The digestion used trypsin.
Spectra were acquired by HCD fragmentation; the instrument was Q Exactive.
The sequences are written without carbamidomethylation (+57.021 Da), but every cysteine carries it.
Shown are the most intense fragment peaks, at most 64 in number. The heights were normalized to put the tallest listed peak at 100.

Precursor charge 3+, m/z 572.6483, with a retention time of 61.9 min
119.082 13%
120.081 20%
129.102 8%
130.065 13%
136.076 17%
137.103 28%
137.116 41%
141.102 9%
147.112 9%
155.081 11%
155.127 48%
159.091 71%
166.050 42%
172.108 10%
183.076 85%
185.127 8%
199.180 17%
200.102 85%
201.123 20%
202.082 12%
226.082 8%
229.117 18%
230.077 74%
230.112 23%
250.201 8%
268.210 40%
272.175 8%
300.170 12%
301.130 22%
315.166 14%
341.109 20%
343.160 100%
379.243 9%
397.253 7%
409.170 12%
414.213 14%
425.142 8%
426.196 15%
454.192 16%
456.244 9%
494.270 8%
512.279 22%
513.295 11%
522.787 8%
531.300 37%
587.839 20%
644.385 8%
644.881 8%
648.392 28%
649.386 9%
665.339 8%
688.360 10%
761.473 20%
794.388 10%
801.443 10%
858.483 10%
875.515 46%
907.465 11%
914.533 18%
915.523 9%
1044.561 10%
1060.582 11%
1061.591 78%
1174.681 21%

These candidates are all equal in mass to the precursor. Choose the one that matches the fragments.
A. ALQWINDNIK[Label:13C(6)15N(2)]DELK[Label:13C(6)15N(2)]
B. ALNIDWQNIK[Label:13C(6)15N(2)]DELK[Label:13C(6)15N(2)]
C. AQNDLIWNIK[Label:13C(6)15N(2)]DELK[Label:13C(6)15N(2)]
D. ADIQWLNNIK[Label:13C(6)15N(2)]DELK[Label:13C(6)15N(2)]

C

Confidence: almost certain
Fragment assignments: 155.13 is y1 | 268.21 is y2 | 397.25 is y3 | 512.28 is y4 | 648.39 is y5 | 761.47 is y6 | 875.52 is y7 | 1061.59 is y8 | 531.30 is y8++ | 1174.68 is y9 | 587.84 is y9++ | 644.39 is y10++ | 200.10 is b2 | 137.12 is y1-H2O | 250.20 is y2-H2O | 379.24 is y3-H2O | 494.27 is y4-H2O | 858.48 is y7-NH3 | 1044.56 is y8-NH3 | 522.79 is y8-NH3++ | 183.08 is b2-NH3 | 172.11 is a2 | 201.12 is int. DL-CO | 202.08 is int. ND-CO | 229.12 is int. DL | 230.08 is int. ND | 272.18 is int. IW-CO | 300.17 is int. IW | 301.13 is int. WN | 343.16 is int. NDL | 414.21 is int. IWN | 456.24 is int. NDLI | 159.09 is Imm-W | 644.88 is y10++ 13C